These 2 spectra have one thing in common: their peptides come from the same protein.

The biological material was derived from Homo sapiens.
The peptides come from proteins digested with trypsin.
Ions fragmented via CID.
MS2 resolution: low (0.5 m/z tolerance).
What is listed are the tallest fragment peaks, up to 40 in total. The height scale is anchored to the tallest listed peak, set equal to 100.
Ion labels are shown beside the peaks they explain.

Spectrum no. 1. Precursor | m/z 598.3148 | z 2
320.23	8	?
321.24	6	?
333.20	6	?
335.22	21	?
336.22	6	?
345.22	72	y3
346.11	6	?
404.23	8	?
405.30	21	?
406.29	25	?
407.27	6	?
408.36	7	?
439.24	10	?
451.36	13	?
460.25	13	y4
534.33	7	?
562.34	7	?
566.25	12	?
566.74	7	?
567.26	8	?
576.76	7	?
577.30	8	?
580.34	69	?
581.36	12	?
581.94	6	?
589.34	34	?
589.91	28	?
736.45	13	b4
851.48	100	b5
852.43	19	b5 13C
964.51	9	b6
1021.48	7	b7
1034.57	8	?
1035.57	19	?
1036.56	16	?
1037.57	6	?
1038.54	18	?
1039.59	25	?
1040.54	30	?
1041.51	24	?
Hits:
1. (tmtpro)-SQSEDLGR	99%

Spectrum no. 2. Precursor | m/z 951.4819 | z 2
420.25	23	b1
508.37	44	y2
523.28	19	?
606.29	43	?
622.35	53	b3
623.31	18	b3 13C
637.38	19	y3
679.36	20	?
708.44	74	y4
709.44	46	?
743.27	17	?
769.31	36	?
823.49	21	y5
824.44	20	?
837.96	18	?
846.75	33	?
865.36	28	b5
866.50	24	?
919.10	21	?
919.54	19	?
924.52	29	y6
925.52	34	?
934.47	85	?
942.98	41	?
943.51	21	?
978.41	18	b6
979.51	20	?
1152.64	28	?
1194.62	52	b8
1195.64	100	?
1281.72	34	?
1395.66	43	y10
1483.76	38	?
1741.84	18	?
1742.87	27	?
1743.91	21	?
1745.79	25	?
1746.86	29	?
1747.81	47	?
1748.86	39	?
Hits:
1. (tmtpro)-DSDENLTDAEGK(tmtpro)	99%

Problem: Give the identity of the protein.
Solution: Cell division cycle-associated protein 2 (CDCA2, Q69YH5).

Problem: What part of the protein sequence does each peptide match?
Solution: DSDENLTDAEGK (209-220), SQSEDLGR (806-813).

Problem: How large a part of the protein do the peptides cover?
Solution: That is 20 of 1023 residues, so 2%.